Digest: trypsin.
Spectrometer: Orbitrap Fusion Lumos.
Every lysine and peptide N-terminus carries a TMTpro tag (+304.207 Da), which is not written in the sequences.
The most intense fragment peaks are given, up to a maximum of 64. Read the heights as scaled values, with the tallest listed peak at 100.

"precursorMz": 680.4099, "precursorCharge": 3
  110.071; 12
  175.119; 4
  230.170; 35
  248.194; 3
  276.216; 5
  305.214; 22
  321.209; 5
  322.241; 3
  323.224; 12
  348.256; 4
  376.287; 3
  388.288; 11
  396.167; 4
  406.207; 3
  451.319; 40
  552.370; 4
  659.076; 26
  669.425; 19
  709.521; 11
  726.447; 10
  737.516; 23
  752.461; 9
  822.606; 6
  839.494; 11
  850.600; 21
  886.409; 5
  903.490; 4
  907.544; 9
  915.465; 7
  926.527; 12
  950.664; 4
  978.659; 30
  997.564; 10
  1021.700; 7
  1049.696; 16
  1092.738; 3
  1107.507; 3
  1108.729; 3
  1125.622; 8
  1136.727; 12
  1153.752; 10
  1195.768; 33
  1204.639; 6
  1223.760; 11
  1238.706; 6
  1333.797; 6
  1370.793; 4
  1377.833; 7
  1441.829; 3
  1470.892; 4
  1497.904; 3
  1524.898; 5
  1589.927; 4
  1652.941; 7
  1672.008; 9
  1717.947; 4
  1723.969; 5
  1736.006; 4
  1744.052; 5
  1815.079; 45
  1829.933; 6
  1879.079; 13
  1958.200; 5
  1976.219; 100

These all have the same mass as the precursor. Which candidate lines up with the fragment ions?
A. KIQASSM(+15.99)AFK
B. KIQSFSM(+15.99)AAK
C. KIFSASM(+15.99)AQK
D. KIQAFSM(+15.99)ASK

Candidate A.

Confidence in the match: 0.99
Ions assigned: {"451.32": "y1", "669.43": "y3", "903.49": "y5", "737.52": "b1", "850.60": "b2", "978.66": "b3", "1049.70": "b4", "1136.73": "b5", "1223.76": "b6", "1370.79": "b7", "1441.83": "b8", "752.46": "y4-CH4SO", "839.49": "y5-CH4SO", "926.53": "y6-CH4SO", "997.56": "y7-CH4SO", "1125.62": "y8-CH4SO", "1238.71": "y9-CH4SO", "1377.83": "b8-CH4SO", "1524.90": "b9-CH4SO", "709.52": "a1", "822.61": "a2", "950.66": "a3", "1021.70": "a4", "1108.73": "a5", "1195.77": "a6", "659.08": "p-CH4SO(3+)", "305.21": "whole tag"}